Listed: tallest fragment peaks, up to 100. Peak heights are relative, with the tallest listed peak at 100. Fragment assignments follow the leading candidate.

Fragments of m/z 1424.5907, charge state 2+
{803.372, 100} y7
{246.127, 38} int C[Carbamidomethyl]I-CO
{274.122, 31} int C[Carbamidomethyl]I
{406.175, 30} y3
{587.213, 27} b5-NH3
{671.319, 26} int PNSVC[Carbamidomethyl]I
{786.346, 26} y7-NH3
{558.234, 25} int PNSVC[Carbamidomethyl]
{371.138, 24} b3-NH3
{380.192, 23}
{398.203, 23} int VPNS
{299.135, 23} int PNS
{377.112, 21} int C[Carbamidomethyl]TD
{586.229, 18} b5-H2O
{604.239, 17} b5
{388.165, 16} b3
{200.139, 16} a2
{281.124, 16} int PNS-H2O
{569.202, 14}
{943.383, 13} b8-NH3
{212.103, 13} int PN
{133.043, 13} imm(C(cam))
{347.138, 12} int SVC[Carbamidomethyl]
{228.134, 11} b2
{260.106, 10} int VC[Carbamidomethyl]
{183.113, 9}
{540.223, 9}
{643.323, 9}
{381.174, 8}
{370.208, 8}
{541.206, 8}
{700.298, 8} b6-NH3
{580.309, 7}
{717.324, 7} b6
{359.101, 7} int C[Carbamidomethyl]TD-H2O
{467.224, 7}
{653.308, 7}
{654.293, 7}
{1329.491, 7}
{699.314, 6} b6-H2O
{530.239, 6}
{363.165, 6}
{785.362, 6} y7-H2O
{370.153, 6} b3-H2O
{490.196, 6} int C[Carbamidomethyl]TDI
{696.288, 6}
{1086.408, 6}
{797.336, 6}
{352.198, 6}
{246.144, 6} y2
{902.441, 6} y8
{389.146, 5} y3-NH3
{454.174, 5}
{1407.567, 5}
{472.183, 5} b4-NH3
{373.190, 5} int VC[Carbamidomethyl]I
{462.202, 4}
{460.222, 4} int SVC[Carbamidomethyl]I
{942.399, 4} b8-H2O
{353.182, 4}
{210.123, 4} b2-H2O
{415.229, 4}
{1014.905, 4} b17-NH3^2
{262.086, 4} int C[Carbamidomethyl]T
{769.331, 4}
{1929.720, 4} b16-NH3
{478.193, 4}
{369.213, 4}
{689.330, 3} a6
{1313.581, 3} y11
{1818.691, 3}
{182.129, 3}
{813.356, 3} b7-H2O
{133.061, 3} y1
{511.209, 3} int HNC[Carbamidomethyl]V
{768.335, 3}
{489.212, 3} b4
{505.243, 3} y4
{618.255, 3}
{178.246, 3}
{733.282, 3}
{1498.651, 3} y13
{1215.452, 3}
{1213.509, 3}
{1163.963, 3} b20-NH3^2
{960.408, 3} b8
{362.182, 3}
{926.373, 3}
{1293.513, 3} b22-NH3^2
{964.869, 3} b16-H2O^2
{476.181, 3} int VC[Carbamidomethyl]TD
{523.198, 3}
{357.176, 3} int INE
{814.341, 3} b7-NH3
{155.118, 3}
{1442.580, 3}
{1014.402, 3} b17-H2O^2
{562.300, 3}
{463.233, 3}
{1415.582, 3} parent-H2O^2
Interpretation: QVC[Carbamidomethyl]TDINEC[Carbamidomethyl]ETGQHNC[Carbamidomethyl]VPNSVC[Carbamidomethyl]IN
Confidence: confident
Modifications: carbamidomethylation on C3, carbamidomethylation on C9, carbamidomethylation on C16 and carbamidomethylation on C22 | Calculated monoisotopic mass: 2847.1680 Da | Error: -0.4 ppm | Bond coverage: 14 of 23 | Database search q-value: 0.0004 | Precursor neutral mass: 2847.167 Da | Cleavage: one end was not made by the enzyme | Stretches of unproven order: Q1-V2, N7-E8, C9-T11, G12-Q13, H14-C16, P18-S20

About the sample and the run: Sampled organism(s): Homo sapiens. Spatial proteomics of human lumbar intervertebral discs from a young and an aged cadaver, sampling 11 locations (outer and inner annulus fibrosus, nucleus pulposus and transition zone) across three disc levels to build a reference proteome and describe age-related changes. Sample details: material: intervertebral disc; extract: 4M guanidine hydrochloride extract, tryptic peptides; fraction: high pH reversed-phase fraction 2. Digested with trypsin. The mass spectrometer used was Orbitrap Fusion Lumos, with HCD as the fragmentation method.